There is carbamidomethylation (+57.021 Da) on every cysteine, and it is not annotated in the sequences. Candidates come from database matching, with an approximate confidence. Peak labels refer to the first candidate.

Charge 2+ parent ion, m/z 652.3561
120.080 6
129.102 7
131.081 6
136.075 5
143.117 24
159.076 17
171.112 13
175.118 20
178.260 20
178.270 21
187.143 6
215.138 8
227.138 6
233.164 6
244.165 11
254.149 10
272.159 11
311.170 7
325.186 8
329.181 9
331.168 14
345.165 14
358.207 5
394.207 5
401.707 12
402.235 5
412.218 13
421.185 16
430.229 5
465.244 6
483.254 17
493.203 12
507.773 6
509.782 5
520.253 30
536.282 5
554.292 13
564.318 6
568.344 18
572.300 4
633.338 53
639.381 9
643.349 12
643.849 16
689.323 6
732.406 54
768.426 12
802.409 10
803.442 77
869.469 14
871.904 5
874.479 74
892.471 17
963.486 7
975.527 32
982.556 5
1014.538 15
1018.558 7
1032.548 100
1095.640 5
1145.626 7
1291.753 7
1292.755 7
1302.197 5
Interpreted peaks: y1 +R 175.118; y3 +MD 421.185; y4 +V 520.253; y5 +I 633.338; y6 +V 732.406; y7 +A 803.442; y8 +A 874.479; y9 +T 975.527; y10 +G 1032.548; y11 +L 1145.626; b2 +TG 159.076; b3 +L 272.159; b4 +G 329.181; b5 +T 430.229; b7 +AA 572.300; y10-18 1014.538; y10-18^2 507.773; y11-18^2 564.318; b3-18 254.149; b4-18 311.170; b5-18 412.218; b6-18 483.254; b7-18 554.292; a2 131.081; a3 244.165; a5 402.235; prec-18^2 643.349; int(GL-28) 143.117; int(GL) 171.112; prec-18^2 M+1 643.849
Proposed sequence: TGLGTAAVIVMDR 0.99
PTMs: none | Elemental formula: C55H98N16O18S | Cleavages seen: 10 of 12 | Source protein: NADH dehydrogenase [ubiquinone] flavoprotein 1, mitochondrial (NDUFV1, A0A8I5NKF9) | Residues: 347-359 | Specificity: one end was not made by the enzyme

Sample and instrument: Sample details: organism: Papio (baboon). Protein digestion was performed with trypsin. Spectra were acquired by HCD fragmentation; the instrument was Orbitrap Fusion Lumos.